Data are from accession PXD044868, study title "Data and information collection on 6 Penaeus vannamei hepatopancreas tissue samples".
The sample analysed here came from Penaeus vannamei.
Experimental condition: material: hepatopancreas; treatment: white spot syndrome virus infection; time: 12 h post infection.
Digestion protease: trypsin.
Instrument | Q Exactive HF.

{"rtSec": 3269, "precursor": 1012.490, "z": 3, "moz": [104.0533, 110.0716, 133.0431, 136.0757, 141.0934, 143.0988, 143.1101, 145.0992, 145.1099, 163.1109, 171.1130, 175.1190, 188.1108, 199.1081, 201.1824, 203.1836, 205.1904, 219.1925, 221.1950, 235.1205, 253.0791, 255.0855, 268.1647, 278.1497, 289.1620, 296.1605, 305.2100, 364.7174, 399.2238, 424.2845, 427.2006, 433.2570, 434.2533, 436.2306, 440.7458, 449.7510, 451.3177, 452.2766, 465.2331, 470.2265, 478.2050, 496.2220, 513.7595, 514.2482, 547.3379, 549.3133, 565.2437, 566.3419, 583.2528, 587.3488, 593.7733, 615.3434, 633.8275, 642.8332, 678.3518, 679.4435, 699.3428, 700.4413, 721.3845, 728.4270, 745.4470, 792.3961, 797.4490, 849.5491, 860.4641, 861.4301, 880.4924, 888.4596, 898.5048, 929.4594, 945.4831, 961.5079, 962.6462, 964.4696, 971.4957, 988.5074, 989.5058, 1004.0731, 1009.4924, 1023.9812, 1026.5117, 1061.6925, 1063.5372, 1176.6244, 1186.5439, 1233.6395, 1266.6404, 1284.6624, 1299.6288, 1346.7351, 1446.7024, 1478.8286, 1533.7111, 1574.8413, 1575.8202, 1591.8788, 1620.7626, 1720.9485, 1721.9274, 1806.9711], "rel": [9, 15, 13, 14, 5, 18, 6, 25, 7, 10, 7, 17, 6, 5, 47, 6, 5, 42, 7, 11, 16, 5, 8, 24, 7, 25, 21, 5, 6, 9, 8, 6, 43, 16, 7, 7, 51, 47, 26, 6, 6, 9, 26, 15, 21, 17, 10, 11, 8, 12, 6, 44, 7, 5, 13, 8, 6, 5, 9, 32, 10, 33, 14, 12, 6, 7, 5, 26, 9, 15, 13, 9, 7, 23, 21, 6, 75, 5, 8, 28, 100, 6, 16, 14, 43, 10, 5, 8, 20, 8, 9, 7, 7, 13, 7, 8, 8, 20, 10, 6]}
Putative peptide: [iTRAQ8plex]-FYLC[Carbamidomethyl]TPPTMSSFLC[Carbamidomethyl]PHNEIFNR 99%
Formula: C130[13C]7H203N34[15N]O37S3 | Cleavages seen: 19 of 21 | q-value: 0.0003 | Precursor neutral mass: 3034.448 Da | Order not fixed by the main ion series: P6-T8
What each peak is:
104.05	imm(M)
110.07	imm(H)
133.04	imm(C(cam))
136.08	imm(Y)
171.11	int(TP-CO)
175.12	y1+
199.11	int(TP)
235.12	int(PH)
278.15	int(TPP-H2O)
289.16	y2+
296.16	int(TPP)
305.21	whole tag
424.28	a1+
427.20	int(PPTM)
436.23	y3+
452.28	b1+
465.23	y7++
478.21	int(PHNE)
513.76	y8++
549.31	y4+
587.35	a2+
593.77	y9++
615.34	b2+
678.35	y5+
700.44	a3+
728.43	b3+
792.40	y6+
860.46	a4+
888.46	b4+
929.46	y7+
961.51	a5+
971.50	b5-H2O+
989.51	b5+
1009.49	y8-NH3+
1023.98	y17++
1026.51	y8+
1186.54	y9+
1266.64	b8-H2O+
1284.66	b8+
1299.63	y10+
1446.70	y11+
1533.71	y12+
1620.76	y13+